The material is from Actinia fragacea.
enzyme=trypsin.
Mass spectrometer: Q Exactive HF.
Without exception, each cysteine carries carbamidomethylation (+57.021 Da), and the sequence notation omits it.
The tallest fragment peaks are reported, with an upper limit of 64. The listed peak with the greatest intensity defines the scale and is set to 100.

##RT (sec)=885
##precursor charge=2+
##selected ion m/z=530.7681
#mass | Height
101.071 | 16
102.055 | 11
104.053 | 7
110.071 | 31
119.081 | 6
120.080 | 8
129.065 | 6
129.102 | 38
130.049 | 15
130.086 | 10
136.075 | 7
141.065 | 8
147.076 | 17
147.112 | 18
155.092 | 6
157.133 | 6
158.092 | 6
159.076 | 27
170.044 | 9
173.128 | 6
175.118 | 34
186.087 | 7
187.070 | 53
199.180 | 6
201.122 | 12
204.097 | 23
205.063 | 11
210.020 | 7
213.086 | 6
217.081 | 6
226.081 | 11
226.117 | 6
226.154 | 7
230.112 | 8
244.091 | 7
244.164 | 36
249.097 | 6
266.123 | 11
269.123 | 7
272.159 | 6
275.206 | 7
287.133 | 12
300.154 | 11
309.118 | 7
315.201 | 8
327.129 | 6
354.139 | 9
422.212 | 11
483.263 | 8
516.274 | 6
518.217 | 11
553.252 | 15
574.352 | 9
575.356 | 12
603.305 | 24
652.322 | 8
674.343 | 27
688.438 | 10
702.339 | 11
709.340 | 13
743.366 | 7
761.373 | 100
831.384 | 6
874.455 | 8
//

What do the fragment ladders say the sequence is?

The uncharged mass of the precursor at m/z 530.7681 (2+) is 1059.522 Da.

y series (read from the C-terminus; start 19.018, water plus a proton):
y1 147.112: +128.094 = K
y2 244.164: +97.052 = P
y3 315.201: +71.037 = A
y5 516.274: +201.073 = possibly N + S
y6 603.305: +87.031 = S
y7 674.343: +71.038 = A
y8 761.373: +87.030 = S
y9 874.455: +113.082 = L/I
From the last y ion to the intact peptide (MH+): 186.07 = possibly W, or A + D, or E + G

Here is the b series, read from the N-terminus and starting from a proton (1.007):
b ion 187.070: +186.063 = possibly W, or A + D, or E + G
b ion 300.154: +113.084 = L/I

Combined: {186.063}LSAS{201.073}APK. These steps give only the mass of each gap. Leu and Ile weigh the same, so both are written L.

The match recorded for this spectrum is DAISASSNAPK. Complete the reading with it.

186.063: DA, 186.064 by calculation
201.073: SN, 201.075 by calculation
Total: 1059.520 Da calculated, 1059.522 Da from the precursor.

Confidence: very high, 99%
Fragment annotation: 129.102 -> y1-H2O | 130.086 -> y1-NH3 | 147.112 -> y1 | 159.076 -> a2 | 187.070 -> b2 | 226.154 -> y2-H2O | 244.164 -> y2 | 272.159 -> a3 | 300.154 -> b3 | 315.201 -> y3 | 516.274 -> y5 | 603.305 -> y6 | 674.343 -> y7 | 743.366 -> y8-H2O | 761.373 -> y8 | 874.455 -> y9